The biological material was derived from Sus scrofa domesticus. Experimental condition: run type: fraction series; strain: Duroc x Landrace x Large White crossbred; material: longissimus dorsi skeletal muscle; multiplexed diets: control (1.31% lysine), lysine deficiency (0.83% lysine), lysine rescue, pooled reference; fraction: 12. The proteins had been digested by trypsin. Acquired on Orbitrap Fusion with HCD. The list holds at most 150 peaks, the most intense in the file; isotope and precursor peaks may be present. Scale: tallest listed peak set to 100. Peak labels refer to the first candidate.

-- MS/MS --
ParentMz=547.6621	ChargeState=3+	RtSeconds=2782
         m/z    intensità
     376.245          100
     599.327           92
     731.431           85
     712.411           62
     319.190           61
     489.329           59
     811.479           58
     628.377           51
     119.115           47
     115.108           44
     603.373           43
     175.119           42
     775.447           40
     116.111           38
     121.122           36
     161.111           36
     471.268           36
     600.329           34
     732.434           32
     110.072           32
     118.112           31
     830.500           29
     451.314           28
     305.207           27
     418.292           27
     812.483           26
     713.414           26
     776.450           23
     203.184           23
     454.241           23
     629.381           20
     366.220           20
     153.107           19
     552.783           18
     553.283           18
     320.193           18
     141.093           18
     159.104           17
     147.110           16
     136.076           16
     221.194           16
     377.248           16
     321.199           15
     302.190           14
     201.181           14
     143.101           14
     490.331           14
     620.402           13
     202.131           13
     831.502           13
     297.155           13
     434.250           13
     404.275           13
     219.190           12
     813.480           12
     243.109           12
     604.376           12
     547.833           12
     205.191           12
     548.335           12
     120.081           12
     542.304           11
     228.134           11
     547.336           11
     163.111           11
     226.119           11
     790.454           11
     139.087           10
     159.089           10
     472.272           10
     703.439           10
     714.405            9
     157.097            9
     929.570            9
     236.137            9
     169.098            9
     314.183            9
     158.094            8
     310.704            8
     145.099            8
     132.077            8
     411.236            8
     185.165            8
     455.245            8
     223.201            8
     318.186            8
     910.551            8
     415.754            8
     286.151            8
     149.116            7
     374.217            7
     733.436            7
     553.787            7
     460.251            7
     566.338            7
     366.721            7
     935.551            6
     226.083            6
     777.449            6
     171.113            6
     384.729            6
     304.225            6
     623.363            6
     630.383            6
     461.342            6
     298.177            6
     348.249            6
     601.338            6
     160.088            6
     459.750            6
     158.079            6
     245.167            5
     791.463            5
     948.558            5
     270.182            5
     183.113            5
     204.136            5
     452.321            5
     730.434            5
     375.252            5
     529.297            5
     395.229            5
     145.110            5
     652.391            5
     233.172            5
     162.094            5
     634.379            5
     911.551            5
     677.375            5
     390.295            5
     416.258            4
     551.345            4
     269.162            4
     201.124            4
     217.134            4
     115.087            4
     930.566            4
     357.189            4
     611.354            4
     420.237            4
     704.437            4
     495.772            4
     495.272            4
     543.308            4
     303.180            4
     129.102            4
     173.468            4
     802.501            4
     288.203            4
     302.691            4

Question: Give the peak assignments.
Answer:
  115.108 tag reporter
  116.111 tag reporter
  118.112 tag reporter
  119.115 tag reporter
  121.122 tag reporter
  158.094 y1-NH3
  169.098 int. AP
  171.113 int. LG
  175.119 y1
  226.119 int. GAP
  228.134 int. IN
  236.137 y5++
  243.109 int. NQ
  270.182 int. VLG
  286.151 y3-NH3
  297.155 int. GAPA
  303.180 y3
  348.249 a1
  357.189 y4-NH3
  374.217 y4
  376.245 b1
  377.248 b1 isotope
  454.241 y5-NH3
  455.245 y5-NH3 isotope
  461.342 a2
  471.268 y5
  472.272 y5 isotope
  489.329 b2
  490.331 b2 isotope
  542.304 y6
  543.308 y6 isotope
  599.327 y7
  600.329 y7 isotope
  603.373 b3
  604.376 b3 isotope
  703.439 a4
  704.437 a4 isotope
  712.411 y8
  713.414 y8 isotope
  714.405 b4-NH3
  731.431 b4
  732.434 b4 isotope
  733.436 b4 2nd isotope
  811.479 y9
  812.483 y9 isotope
  813.480 y9 2nd isotope
  830.500 b5
  831.502 b5 isotope
  910.551 y10
  911.551 y10 isotope
  929.570 b6
  930.566 b6 isotope

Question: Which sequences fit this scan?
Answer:
1) (itraq8)-AINQVVLGAPAGAR (confidence 0.99)

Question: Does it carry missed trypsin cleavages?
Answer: Missed sites: 0.

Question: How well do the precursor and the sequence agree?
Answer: We calculate m/z 547.6632, so the error is -1.9 ppm.